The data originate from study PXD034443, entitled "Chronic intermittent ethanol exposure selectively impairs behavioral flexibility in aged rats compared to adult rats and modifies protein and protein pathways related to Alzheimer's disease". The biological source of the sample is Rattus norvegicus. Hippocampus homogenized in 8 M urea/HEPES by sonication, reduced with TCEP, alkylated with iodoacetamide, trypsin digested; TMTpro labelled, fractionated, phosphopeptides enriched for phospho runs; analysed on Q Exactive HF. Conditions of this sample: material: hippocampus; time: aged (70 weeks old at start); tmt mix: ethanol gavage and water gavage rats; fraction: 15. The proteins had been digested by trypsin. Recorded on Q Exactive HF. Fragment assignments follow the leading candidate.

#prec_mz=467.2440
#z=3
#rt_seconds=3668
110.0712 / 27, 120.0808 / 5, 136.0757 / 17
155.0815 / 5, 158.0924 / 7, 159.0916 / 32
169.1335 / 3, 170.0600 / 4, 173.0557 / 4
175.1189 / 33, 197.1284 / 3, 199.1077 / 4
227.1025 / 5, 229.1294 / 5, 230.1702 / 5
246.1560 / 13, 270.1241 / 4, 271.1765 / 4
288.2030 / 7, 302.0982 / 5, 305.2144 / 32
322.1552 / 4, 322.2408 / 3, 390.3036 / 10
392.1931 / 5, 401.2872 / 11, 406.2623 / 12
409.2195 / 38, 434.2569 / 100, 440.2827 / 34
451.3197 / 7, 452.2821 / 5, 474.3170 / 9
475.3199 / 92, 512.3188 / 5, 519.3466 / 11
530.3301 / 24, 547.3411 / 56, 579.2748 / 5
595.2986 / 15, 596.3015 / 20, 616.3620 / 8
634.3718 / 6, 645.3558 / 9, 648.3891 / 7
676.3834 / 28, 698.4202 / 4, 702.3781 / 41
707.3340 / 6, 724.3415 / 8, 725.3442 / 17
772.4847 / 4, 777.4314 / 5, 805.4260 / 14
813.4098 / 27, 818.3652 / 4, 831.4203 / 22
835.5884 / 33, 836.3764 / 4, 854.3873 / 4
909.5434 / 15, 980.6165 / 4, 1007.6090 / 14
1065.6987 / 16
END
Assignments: y(1) +R 175.1189 | y(2) +A 246.1560 | y(3) +Y 409.2195 | y(4) +W 595.2986 | y(5) +E 724.3415 | b(1) +(+304.21)-E 434.2569 | b(2) +L 547.3411 | b(3) +E 676.3834 | b(4) +E 805.4260 | y(1)-NH3 158.0924 | y(2)-NH3 229.1294 | y(3)-NH3 392.1931 | a(1) 406.2623 | a(2) 519.3466 | a(3) 648.3891 | a(4) 777.4314 | immonium Y 136.0757 | immonium W 159.0916 | whole tag 305.2144
Suggested sequence: (+304.21)-ELEEWYAR
Conf.: 99%
Other possibilities: nothing close
PTMs: a TMTpro tag on the N-terminus; Monoisotopic mass: 1398.7104 Da; Bond coverage: 7 of 7; Organism: Rattus norvegicus; Stretches of unproven order: none